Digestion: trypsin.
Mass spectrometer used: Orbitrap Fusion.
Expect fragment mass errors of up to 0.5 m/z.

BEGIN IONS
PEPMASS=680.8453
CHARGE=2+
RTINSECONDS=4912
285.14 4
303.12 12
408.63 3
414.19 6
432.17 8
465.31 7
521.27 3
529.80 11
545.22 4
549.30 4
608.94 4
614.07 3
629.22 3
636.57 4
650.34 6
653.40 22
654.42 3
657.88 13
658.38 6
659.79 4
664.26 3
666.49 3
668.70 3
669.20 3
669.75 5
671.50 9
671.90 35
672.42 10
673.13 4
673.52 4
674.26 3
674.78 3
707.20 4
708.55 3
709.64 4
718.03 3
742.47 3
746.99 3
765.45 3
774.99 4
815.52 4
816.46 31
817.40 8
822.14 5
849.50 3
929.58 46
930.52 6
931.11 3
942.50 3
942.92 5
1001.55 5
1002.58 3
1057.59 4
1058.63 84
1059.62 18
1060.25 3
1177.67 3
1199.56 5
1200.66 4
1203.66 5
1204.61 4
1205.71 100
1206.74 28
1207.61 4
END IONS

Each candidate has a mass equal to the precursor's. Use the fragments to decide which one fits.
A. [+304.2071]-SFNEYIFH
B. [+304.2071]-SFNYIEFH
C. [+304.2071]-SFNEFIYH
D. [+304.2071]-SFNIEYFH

Answer: B ([+304.2071]-SFNYIEFH).

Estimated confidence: very strong, 99%
Peak assignments: 285.14 -> y2-H2O, 303.12 -> y2, 414.19 -> y3-H2O, 432.17 -> y3, 521.27 -> b2-H2O, 545.22 -> y4, 653.40 -> b3, 654.42 -> b3 M+1, 671.90 -> precursor-H2O++, 816.46 -> b4, 817.40 -> b4 M+1, 929.58 -> b5, 930.52 -> b5 M+1, 1058.63 -> b6, 1059.62 -> b6 M+1, 1177.67 -> a7, 1205.71 -> b7, 1206.74 -> b7 M+1